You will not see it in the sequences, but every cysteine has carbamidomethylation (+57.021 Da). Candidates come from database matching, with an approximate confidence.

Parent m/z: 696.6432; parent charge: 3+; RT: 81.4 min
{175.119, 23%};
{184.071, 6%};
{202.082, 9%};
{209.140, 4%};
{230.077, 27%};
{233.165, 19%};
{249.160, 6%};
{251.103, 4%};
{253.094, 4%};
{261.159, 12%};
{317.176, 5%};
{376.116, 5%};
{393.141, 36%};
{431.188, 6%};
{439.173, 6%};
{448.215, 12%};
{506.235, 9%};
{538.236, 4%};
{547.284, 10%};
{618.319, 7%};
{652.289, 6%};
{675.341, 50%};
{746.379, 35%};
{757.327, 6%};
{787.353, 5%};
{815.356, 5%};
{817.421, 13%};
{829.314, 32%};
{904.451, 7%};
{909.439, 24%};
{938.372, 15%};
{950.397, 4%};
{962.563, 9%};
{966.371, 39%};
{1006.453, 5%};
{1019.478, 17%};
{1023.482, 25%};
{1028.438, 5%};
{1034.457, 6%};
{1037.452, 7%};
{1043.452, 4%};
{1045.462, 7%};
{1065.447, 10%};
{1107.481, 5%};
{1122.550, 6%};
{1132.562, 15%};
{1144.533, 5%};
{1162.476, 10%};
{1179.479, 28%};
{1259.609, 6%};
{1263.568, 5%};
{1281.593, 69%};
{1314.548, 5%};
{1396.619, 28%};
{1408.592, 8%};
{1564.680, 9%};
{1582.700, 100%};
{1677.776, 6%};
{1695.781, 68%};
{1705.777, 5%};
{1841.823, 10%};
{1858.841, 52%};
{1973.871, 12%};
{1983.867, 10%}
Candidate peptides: {"NDYIWDHVNYAGAVTGDR with a sodium ion in place of a proton (+21.982 Da) (unlocalised)": "90%"}
Neutral mass: 2086.908 Da
Peaks accounted for:
175.12 y1
202.08 a2
230.08 b2
376.12 b3-NH3
393.14 b3
431.19 y4-NH3
448.22 y4
547.28 y5
618.32 y6
675.34 y7
746.38 y8
829.31 b6
909.44 y9
938.37 a7
966.37 b7
1006.45 y10-NH3
1023.48 y10
1065.45 b8
1122.55 y11
1179.48 b9
1259.61 y12
1396.62 y13
1564.68 y14-H2O
1582.70 y14
1677.78 y15-H2O
1695.78 y15
1841.82 y16-NH3
1858.84 y16
1973.87 y17

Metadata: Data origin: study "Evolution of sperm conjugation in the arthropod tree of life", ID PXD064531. Conditions of this sample: organism: Cuerna striata; material: spermatostyles (pooled from several males); extract: SDS-PAGE gel slice, in-gel tryptic digest; fraction: gel slice 2. Peptides were produced with trypsin as the protease. Note that the instrument was Orbitrap Fusion Lumos.